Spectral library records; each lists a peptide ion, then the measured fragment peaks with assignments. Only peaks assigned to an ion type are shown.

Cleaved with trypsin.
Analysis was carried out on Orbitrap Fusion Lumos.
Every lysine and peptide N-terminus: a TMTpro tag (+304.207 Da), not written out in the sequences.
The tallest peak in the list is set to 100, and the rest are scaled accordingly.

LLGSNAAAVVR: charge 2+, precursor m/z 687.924
[
175.12; 40 (y1+)
257.16; 15 (y2-NH3+)
274.19; 7 (y2+)
305.21; 21 (tag ion)
390.30; 26 (a1+)
418.30; 70 (b1+)
531.38; 30 (b2+)
588.40; 12 (b3+)
787.44; 10 (y8+)
789.48; 18 (b5+)
844.46; 58 (y9+)
860.52; 16 (b6+)
931.55; 21 (b7+)
957.55; 100 (y10+)
1002.59; 35 (b8+)
1101.66; 21 (b9+)
]
Confidence: 99%

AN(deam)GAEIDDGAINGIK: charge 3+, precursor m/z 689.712
[
229.12; 6 (ID internal)
231.06; 5 (DD internal)
285.16; 6 (ING internal)
288.08; 13 (DDG internal)
305.21; 7 (tag ion)
344.14; 6 (IDD internal)
359.12; 4 (DDGA internal)
376.25; 13 (b1+)
401.17; 5 (IDDG internal)
451.32; 92 (y1+)
491.28; 22 (b2+)
548.30; 17 (b3+)
564.40; 16 (y2+)
591.34; 5 (a4+)
619.34; 29 (b4+)
621.42; 36 (y3+)
718.44; 13 (y4-NH3+)
720.38; 6 (a5+)
735.47; 43 (y4+)
748.38; 100 (b5+)
831.52; 6 (y5-NH3+)
843.45; 4 (b6-H2O+)
848.55; 9 (y5+)
861.46; 17 (b6+)
976.49; 6 (b7+)
1091.51; 7 (b8+)
1148.54; 9 (b9+)
1191.58; 6 (a10+)
1219.57; 20 (b10+)
]
Confidence: 99%

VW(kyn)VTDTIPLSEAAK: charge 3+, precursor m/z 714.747
[
183.15; 33 (IP-CO internal)
211.14; 17 (IP internal)
305.21; 18 (tag ion)
404.28; 39 (b1+)
451.32; 100 (y1+)
510.30; 39 (y7++)
522.36; 82 (y2+)
593.39; 46 (y3+)
594.35; 39 (b2+)
693.42; 43 (b3+)
722.44; 22 (y4+)
794.48; 14 (b4+)
809.47; 68 (y5+)
909.50; 40 (b5+)
992.53; 50 (b6-H2O+)
1010.55; 49 (b6+)
1019.60; 65 (y7+)
1095.63; 13 (a7+)
1105.62; 32 (b7-H2O+)
1123.63; 23 (b7+)
]
Confidence: 90%